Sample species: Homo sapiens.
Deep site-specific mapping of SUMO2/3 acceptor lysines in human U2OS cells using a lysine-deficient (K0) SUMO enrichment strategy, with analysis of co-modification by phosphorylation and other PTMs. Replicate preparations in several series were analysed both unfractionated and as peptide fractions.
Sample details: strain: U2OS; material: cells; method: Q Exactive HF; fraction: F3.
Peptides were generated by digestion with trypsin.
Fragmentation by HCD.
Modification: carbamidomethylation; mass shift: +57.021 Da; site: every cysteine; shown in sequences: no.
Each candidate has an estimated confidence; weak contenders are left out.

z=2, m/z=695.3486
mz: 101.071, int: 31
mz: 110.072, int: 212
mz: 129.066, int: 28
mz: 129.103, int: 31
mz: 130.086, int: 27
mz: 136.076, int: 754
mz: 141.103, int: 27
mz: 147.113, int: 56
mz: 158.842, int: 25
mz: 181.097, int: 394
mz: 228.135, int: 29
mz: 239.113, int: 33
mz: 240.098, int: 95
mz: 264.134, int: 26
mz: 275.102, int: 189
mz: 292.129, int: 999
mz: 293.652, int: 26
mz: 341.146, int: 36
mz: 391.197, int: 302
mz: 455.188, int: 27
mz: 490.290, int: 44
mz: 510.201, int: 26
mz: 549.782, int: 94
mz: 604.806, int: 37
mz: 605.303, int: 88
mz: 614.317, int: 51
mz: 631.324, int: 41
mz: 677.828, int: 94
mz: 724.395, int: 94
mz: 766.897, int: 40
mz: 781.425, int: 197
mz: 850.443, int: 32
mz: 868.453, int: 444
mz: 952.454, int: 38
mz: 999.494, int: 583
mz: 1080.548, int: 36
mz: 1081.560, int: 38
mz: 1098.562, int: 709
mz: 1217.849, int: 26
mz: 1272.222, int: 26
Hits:
* YQVMSGPHETLK | secure
Theoretical neutral mass: 1388.6758 Da
Source protein: Zinc finger protein 18 (ZNF18, P17022)
Protein positions: 49-60
Assignments: 147.11 = y1, 490.29 = y4, 724.40 = y6, 781.43 = y7, 868.45 = y8, 999.49 = y9, 1098.56 = y10, 549.78 = y10(2+), 292.13 = b2, 391.20 = b3, 129.10 = y1-H2O, 130.09 = y1-NH3, 850.44 = y8-H2O, 1080.55 = y10-H2O, 604.81 = y11-H2O(2+), 605.30 = y11-NH3(2+), 275.10 = b2-NH3, 264.13 = a2, 228.14 = internal QV, 101.07 = immonium Q, 110.07 = immonium H, 136.08 = immonium Y, 1081.56 = y10-H2O isotope